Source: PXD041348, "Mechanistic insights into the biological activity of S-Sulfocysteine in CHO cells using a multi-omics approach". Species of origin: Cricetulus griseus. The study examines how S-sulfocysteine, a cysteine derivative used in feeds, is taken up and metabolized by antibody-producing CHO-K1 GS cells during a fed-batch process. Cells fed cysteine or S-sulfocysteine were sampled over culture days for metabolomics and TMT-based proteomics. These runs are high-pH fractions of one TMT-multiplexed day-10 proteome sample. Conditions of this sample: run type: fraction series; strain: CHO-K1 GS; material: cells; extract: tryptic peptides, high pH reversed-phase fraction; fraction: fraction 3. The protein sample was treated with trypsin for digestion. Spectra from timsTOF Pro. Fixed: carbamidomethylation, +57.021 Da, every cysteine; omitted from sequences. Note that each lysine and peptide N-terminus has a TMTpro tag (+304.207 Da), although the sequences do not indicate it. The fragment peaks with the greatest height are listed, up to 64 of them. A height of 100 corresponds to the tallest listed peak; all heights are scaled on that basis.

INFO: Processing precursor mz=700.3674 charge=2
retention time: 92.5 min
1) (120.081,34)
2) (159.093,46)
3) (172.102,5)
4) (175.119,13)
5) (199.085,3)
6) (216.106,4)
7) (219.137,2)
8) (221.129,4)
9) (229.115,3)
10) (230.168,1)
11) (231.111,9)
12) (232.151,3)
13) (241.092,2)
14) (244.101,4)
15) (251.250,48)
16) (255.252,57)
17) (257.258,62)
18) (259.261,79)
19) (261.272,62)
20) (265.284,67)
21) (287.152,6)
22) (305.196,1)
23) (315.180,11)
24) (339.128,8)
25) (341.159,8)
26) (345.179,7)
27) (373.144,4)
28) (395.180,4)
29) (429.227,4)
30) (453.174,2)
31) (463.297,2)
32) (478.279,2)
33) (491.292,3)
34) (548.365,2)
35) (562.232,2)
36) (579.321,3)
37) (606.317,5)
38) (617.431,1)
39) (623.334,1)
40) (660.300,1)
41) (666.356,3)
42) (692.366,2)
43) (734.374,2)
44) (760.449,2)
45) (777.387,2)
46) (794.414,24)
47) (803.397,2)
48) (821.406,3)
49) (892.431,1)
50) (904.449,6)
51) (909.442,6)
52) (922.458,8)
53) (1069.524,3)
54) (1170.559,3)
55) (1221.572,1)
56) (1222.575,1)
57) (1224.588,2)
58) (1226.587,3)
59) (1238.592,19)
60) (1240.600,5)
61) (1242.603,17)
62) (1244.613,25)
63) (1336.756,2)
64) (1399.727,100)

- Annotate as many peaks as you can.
  120.081 [F immonium] | 159.093 [W immonium] | 175.119 [y1] | 463.297 [a1] | 478.279 [y4] | 491.292 [b1] | 579.321 [y5] | 606.317 [b2] | 666.356 [y6] | 734.374 [b3] | 777.387 [y7-NH3] | 794.414 [y7] | 803.397 [b4-H2O] | 821.406 [b4] | 904.449 [b5-H2O] | 909.442 [y8] | 922.458 [b5] | 1069.524 [b6] | 1399.727 [precursor]

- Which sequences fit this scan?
  WDQSTFVGR
How sure: 0.99

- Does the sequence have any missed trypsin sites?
  Missed cleavages: none.

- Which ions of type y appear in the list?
  y1, y4, y5, y6, y7 and y8.

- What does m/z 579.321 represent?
  The signal at m/z 579.321 is annotated y5: the last 5 residues (TFVGR), charge 1+.